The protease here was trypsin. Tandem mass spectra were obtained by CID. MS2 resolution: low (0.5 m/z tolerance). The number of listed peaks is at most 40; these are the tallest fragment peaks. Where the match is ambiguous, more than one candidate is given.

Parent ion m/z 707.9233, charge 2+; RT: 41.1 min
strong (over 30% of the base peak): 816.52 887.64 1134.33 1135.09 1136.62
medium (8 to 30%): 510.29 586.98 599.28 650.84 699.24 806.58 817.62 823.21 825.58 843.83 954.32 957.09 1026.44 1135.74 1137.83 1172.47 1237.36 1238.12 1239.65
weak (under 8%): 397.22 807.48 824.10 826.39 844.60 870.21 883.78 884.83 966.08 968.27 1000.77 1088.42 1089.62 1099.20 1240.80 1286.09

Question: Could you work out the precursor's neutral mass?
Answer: 1413.832 Da, i.e. (m/z − 1.00728) × 2.

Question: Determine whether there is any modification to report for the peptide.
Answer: Yes. The peptide carries the following: a heavy SILAC label on K11 and a heavy SILAC label on K13.

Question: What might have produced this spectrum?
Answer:
1. EITALAPSTMK[+6.0201]IK[+6.0201] (prob. 99%)

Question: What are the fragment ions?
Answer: 816.52 y7, 887.64 y8 +A, 1000.77 y9 +L, 1172.47 y11 +TA, 586.98 y11^2+, 599.28 b6, 397.22 b4-H2O, 510.29 b5-H2O, 699.24 precursor-H2O^2+, 817.62 y7 M+1

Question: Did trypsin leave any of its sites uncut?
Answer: None present.

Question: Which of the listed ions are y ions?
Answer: y7, y8, y9 and y11.

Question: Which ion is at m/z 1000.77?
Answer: Ion y9 is the peak at m/z 1000.77: the last 9 residues (LAPSTMKIK), charge 1+.